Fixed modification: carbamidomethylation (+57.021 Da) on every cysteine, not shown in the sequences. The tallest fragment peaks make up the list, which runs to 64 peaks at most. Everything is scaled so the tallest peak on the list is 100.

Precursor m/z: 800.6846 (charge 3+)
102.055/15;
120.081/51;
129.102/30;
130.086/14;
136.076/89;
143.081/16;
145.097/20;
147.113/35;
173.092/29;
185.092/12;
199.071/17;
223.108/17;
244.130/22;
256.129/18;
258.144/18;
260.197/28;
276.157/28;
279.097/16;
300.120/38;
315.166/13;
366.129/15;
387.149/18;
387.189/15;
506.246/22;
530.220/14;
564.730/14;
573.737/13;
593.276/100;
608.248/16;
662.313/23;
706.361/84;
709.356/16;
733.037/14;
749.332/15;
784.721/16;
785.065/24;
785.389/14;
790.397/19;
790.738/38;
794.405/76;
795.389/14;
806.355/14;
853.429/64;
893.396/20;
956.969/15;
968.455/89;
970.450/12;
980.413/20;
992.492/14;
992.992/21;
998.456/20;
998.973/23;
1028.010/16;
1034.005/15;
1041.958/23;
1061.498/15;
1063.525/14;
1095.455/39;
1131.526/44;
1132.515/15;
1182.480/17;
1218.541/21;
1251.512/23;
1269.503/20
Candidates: {"(+42.01)-SSTSTRSGSSDSSYDFLSTEEK": "high, 99%"}
Modified residues: acetylation on the N-terminus; Elemental formula: C97H150N26O45; Monoisotopic mass: 2399.0248 Da; Precursor mass error: +3.0 ppm; Explained intensity: 63%; Cleavages seen: 17 of 21; Protein: Specifically androgen-regulated gene protein (SARG, Q9BW04); Taxon: Homo sapiens
Peak identities: 102.055 [a1], 120.081 [immonium F], 129.102 [y1-H2O], 130.086 [y1-NH3], 136.076 [immonium Y], 147.113 [y1], 199.071 [b2-H2O], 258.144 [y2-H2O], 276.157 [y2], 279.097 [internal YD], 300.120 [b3-H2O], 366.129 [internal SYD], 387.149 [b4-H2O], 387.189 [y3-H2O], 506.246 [y4], 593.276 [y5], 662.313 [b6], 706.361 [y6], 749.332 [b7], 806.355 [b8], 853.429 [y7], 893.396 [b9], 968.455 [y8], 980.413 [b10], 998.456 [y18++], 1041.958 [y19++], 1095.455 [b11], 1131.526 [y9], 1182.480 [b12], 1218.541 [y10], 1251.512 [b13-H2O], 1269.503 [b13]

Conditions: Sample from Homo sapiens. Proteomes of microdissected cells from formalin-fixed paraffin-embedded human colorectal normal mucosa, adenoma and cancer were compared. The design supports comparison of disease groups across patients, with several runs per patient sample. Experimental condition: material: colorectal tissue, microdissected cells (FFPE); clinical group: cancer. Acquired with HCD fragmentation.